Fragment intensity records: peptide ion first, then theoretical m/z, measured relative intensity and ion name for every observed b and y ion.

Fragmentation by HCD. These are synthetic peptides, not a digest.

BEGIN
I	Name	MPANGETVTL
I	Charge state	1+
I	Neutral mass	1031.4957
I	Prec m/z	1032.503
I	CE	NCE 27
414.181/44.0 "b4"
471.202/13.0 "b5"
600.245/84.0 "b6"
701.292/63.0 "b7"
800.361/100.0 "b8"
901.408/47.0 "b9"
END

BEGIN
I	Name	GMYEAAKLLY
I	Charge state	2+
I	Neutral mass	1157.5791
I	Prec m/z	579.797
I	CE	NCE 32
182.081/100.0 "y1"
189.069/30.0 "b2"
295.165/25.0 "y2"
352.133/26.0 "b3"
376.176/2.0 "b7^2"
408.249/3.0 "y3"
481.175/9.0 "b4"
485.766/7.0 "y8^2"
536.344/30.0 "y4"
552.212/16.0 "b5"
607.381/37.0 "y5"
623.249/31.0 "b6"
678.419/76.0 "y6"
751.344/14.0 "b7"
807.461/44.0 "y7"
864.428/90.0 "b8"
970.524/27.0 "y8"
977.512/25.0 "b9"
END

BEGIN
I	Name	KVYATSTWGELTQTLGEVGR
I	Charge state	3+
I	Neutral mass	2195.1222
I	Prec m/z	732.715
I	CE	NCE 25
232.140/16.7 "y2"
331.209/16.7 "y3"
460.251/16.7 "y4"
462.271/5.6 "b4"
480.759/5.6 "y9^2"
517.273/100.0 "y5"
537.301/11.1 "y10^2"
562.275/11.1 "b10^2"
563.319/11.1 "b5"
618.817/11.1 "b11^2"
630.357/50.0 "y6"
669.340/16.7 "b12^2"
723.373/22.2 "y13^2"
731.405/66.7 "y7"
751.398/16.7 "b7"
783.894/16.7 "b14^2"
859.463/33.3 "y8"
937.478/5.6 "b8"
960.511/33.3 "y9"
1123.542/33.3 "b10"
1236.626/16.7 "b11"
END

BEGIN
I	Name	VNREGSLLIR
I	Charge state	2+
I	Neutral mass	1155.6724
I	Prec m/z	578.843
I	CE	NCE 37
175.119/100.0 "y1"
214.119/7.0 "b2"
288.203/10.0 "y2"
370.220/10.0 "b3"
401.287/6.0 "y3"
472.288/10.0 "y8^2"
499.262/4.0 "b4"
514.371/5.0 "y4"
529.309/9.0 "y9^2"
601.403/5.0 "y5"
643.316/11.0 "b6"
658.425/42.0 "y6"
756.400/43.0 "b7"
787.467/42.0 "y7"
869.484/54.0 "b8"
982.568/15.0 "b9"
END

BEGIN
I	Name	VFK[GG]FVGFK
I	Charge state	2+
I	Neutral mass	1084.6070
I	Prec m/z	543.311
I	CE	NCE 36
147.113/37.0 "y1"
247.144/20.0 "b2"
294.181/19.0 "y2"
351.203/71.0 "y3"
420.242/3.0 "y6^2"
450.271/56.0 "y4"
489.282/50.0 "b3"
493.777/26.0 "y7^2"
597.340/100.0 "y5"
636.350/15.0 "b4"
735.419/2.0 "b5"
792.440/2.0 "b6"
839.477/94.0 "y6"
986.546/53.0 "y7"
END

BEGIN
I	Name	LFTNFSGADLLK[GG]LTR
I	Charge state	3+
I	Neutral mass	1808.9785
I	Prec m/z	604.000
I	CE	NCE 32
175.119/17.0 "y1"
261.160/51.0 "b2"
276.167/36.0 "y2"
316.198/7.0 "y4^2"
362.207/6.0 "b3"
372.740/14.0 "y5^2"
389.251/61.0 "y3"
429.282/9.0 "y6^2"
476.250/2.0 "b4"
486.795/4.0 "y7^2"
550.825/6.0 "y9^2"
594.341/9.0 "y10^2"
623.319/4.0 "b5"
631.389/100.0 "y4"
667.875/23.0 "y11^2"
724.896/6.0 "y12^2"
744.473/71.0 "y5"
775.420/14.0 "y13^2"
848.954/7.0 "y14^2"
857.557/34.0 "y6"
953.436/9.0 "b9"
972.584/42.0 "y7"
1043.621/18.0 "y8"
1066.520/4.0 "b10"
1100.642/56.0 "y9"
1187.674/72.0 "y10"
1334.743/17.0 "y11"
END